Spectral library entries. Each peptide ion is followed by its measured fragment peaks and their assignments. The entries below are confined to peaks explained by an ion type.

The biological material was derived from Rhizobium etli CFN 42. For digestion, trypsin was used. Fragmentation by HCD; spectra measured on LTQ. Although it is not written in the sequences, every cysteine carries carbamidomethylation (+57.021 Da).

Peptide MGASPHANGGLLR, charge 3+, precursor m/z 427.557
110.072 → 31 H immonium
158.093 → 6 y1-NH3+
161.075 → 5 a2+
175.120 → 41 y1+
189.070 → 14 b2+
207.125 → 10 int PH-CO
209.104 → 8 int HA
216.099 → 6 int GAS
235.120 → 30 int PH
271.177 → 5 y2-NH3+
410.727 → 5 y8-NH3++
419.240 → 71 y8++
459.256 → 7 y9-NH3++
467.767 → 74 y9++
502.279 → 10 y10-H2O++
511.284 → 10 y10++
515.333 → 17 y5+
566.307 → 8 y12-H2O++
575.312 → 45 y12++
612.350 → 5 y6-NH3+
629.376 → 50 y6+
700.413 → 100 y7+
837.473 → 40 y8+
934.526 → 27 y9+
Estimated confidence: 99%

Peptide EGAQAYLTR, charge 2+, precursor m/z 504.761
129.066 → 3 int GA
136.076 → 10 Y immonium
169.062 → 9 b2-H2O+
175.120 → 20 y1+
187.072 → 11 b2+
200.104 → 16 int AQ
207.114 → 9 int AY-CO
235.109 → 4 int AY
240.099 → 10 b3-H2O+
257.126 → 28 int GAQ
258.110 → 5 b3+
259.141 → 4 y2-NH3+
276.168 → 30 y2+
367.205 → 18 y6-H2O++
368.158 → 34 b4-H2O+
389.253 → 43 y3+
439.196 → 24 b5-H2O+
552.317 → 85 y4+
623.354 → 100 y5+
734.387 → 29 y6-NH3+
751.413 → 35 y6+
822.451 → 11 y7+
879.471 → 9 y8+
Estimated confidence: 99%

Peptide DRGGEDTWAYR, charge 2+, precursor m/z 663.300
136.076 → 10 Y immonium
175.120 → 66 y1+
255.110 → 9 b2-NH3+
272.136 → 8 b2+
321.157 → 10 y2-NH3+
462.196 → 100 y7-NH3++
515.224 → 9 b5+
605.786 → 100 y10++
630.251 → 28 b6+
654.292 → 23 precursor-H2O++
654.792 → 28 precursor-NH3++
696.350 → 40 y5+
811.382 → 9 y6+
988.427 → 15 b9+
1054.468 → 26 y9+
1151.493 → 10 b10+
Estimated confidence: 99%

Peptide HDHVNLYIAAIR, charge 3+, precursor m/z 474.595
110.072 → 9 H immonium
136.077 → 65 Y immonium
175.120 → 26 y1+
209.141 → 4 int HV-CO
237.136 → 7 int HV
245.115 → 6 b4++
249.161 → 11 int LY-CO
253.094 → 7 b2+
256.167 → 5 int IAA
271.178 → 8 y2-NH3+
277.156 → 4 int LY
288.204 → 9 y2+
302.137 → 94 b5++
342.216 → 5 y3-NH3+
358.679 → 38 b6++
359.242 → 21 y3+
372.143 → 23 b3-H2O+
390.154 → 17 b3+
413.252 → 5 y4-NH3+
430.279 → 98 y4+
440.211 → 6 b7++
489.223 → 14 b4+
543.364 → 100 y5+
603.266 → 41 b5+
688.351 → 9 a6+
706.428 → 54 y6+
716.351 → 42 b6+
819.513 → 13 y7+
851.419 → 4 a7+
862.389 → 6 b7-NH3+
879.415 → 19 b7+
933.556 → 6 y8+
Estimated confidence: 99%

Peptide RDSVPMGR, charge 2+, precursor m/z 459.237
112.088 → 12 R-NH3 immonium
157.109 → 12 y1-H2O+
158.093 → 17 y1-NH3+
175.120 → 71 y1+
215.115 → 16 y2-NH3+
229.102 → 5 int PM
232.142 → 7 y2+
255.110 → 5 b2-NH3+
272.137 → 19 b2+
278.149 → 7 b5++
359.170 → 6 b3+
441.212 → 7 b4-NH3+
443.210 → 19 y4-NH3+
450.233 → 7 precursor-H2O++
450.724 → 100 precursor-NH3++
559.306 → 8 y5+
646.337 → 37 y6+
658.338 → 10 a6+
686.331 → 20 b6+
715.360 → 7 a7+
743.354 → 26 b7+
761.366 → 31 y7+
Estimated confidence: 99%